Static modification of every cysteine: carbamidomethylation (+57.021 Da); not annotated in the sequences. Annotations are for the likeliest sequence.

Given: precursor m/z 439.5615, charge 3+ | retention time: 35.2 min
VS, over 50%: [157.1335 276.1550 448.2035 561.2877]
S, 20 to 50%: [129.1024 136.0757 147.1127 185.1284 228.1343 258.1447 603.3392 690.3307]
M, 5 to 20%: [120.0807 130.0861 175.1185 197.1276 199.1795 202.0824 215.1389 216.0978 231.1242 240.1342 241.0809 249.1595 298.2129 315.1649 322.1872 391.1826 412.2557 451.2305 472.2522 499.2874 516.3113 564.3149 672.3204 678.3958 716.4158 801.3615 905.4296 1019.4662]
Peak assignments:
147.11: y1
276.16: y2
391.18: y3
448.20: y4
561.29: y5
690.33: y6
905.43: y8
1019.47: y9
185.13: b2
298.21: b3
412.26: b4
499.29: b5
129.10: y1-H2O
130.09: y1-NH3
258.14: y2-H2O
672.32: y6-H2O
801.36: y7-NH3
157.13: a2
202.08: internal NS
216.10: internal SQ
228.13: internal IN
315.16: internal INS
Likeliest peptide: ALINSQELGDEK
Conf.: near certain, 99%
Next best: none close
PTMs: none
Chemical formula: C55H93N15O22
Order not shown by the fragments: A1-L2

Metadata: Sample: Homo sapiens. Proteolytic enzyme: trypsin. Fragmentation used: HCD.